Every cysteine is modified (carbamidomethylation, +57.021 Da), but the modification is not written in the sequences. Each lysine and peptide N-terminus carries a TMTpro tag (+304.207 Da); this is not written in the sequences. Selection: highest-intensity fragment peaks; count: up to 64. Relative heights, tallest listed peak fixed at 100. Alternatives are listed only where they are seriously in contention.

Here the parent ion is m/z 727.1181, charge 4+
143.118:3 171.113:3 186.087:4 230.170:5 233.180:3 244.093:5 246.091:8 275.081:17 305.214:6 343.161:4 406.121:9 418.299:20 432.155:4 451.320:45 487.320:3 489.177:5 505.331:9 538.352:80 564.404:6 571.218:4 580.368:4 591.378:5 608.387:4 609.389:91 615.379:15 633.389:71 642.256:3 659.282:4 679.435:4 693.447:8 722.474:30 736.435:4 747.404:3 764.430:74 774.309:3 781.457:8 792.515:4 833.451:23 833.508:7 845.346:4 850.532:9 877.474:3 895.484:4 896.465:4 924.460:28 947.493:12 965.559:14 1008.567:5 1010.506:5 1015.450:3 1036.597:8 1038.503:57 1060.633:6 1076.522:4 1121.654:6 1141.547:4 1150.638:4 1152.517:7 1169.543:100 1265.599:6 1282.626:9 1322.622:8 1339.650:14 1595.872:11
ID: ISQMCNMLGLGDMNADQLASK [0.99]
Mods: only the fixed ones
Elemental formula: C108[13C]14H207N29[15N]4O39S4
Calculated monoisotopic mass: 2904.4463 Da
Precursor error: -1.0 ppm
Intensity explained: 84%
Backbone bonds with an ion: 17 of 20
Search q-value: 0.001
Protein match: ATPase Get3 (Get3, G3V9T7)
Location: 201-221
Measured neutral mass: 2904.443 Da
Peptide ends: one end was not made by the enzyme
Residues the ladder does not order: L10-M13
Assigned peaks:
143.118 3 internal-LG-CO
171.113 3 internal-LG
186.087 4 internal-NA
230.170 5 unassigned
233.180 3 unassigned
244.093 5 internal-DQ
246.091 8 internal-NM
275.081 17 internal-CN
305.214 6 whole tag
343.161 4 internal-GLGD
406.121 9 internal-MCN
418.299 20 b1
432.155 4 internal-DMNA
451.320 45 y1
487.320 3 b2-H2O
489.177 5 unassigned
505.331 9 b2
538.352 80 y2
564.404 6 unassigned
571.218 4 unassigned
580.368 4 unassigned
591.378 5 y3-H2O
608.387 4 unassigned
609.389 91 y3
615.379 15 b3-H2O
633.389 71 b3
642.256 3 unassigned
659.282 4 unassigned
679.435 4 unassigned
693.447 8 unassigned
722.474 30 y4
736.435 4 a4
747.404 3 b4-NH3
764.430 74 b4
774.309 3 unassigned
781.457 8 unassigned
792.515 4 unassigned
833.451 23 unassigned
833.508 7 y5-NH3
845.346 4 unassigned
850.532 9 y5
877.474 3 unassigned
895.484 4 unassigned
896.465 4 a5
924.460 28 b5
947.493 12 unassigned
965.559 14 y6
1008.567 5 unassigned
1010.506 5 a6
1015.450 3 unassigned
1036.597 8 y7
1038.503 57 b6
1060.633 6 unassigned
1076.522 4 unassigned
1121.654 6 unassigned
1141.547 4 a7
1150.638 4 y8
1152.517 7 b7-NH3
1169.543 100 b7
1265.599 6 b8-NH3
1282.626 9 b8
1322.622 8 b9-NH3
1339.650 14 b9
1595.872 11 unassigned

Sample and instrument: Material from Rattus norvegicus was analysed. The digestion used trypsin. Mass spectrometer used: Q Exactive HF.